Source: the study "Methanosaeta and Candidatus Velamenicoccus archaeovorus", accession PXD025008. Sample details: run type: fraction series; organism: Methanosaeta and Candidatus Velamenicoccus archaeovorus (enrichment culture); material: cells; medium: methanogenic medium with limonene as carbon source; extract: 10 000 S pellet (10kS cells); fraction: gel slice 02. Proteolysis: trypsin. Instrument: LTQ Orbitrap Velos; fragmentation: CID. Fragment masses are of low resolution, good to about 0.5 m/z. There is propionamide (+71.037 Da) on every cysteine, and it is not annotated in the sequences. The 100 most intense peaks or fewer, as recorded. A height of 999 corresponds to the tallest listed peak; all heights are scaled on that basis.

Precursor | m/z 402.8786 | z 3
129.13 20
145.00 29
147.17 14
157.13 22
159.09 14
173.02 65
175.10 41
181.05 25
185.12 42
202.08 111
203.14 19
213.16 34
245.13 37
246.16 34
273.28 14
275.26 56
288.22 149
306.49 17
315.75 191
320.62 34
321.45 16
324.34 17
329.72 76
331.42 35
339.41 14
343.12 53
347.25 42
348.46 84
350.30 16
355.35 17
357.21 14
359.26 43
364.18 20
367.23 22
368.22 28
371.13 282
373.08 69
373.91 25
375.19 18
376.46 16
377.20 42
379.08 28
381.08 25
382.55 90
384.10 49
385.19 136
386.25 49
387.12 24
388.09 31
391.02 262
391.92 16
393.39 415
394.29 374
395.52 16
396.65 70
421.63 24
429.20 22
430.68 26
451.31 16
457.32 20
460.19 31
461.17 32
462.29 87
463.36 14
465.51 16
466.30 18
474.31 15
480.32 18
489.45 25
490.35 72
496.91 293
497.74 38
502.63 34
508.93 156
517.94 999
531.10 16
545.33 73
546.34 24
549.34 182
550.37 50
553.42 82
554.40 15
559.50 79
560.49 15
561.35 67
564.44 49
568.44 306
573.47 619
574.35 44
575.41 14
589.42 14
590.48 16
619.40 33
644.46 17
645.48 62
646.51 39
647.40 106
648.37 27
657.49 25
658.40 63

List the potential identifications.
ATDKELSDSIK
Confidence in the match: 0.99

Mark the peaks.
y(3) +SIK = 347.25, y(4) +D = 462.29, y(5) +S = 549.34, y(9)^2 = 517.94, y(10)^2 +T = 568.44, b(3) +ATD = 288.22, b(5) +KE = 545.33, b(6) +L = 658.40, y(9)-H2O^2 = 508.93, y(4) isotope = 463.36, b(5) isotope = 546.34, y(5) isotope = 550.37

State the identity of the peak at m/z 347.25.
The peak at m/z 347.25 comes from y(3), that is, the last 3 residues (SIK), charge 1+.

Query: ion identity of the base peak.
m/z 517.94: y(9)^2, the last 9 residues (DKELSDSIK), charge 2+.

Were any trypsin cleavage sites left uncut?
Yes, 1: after K4.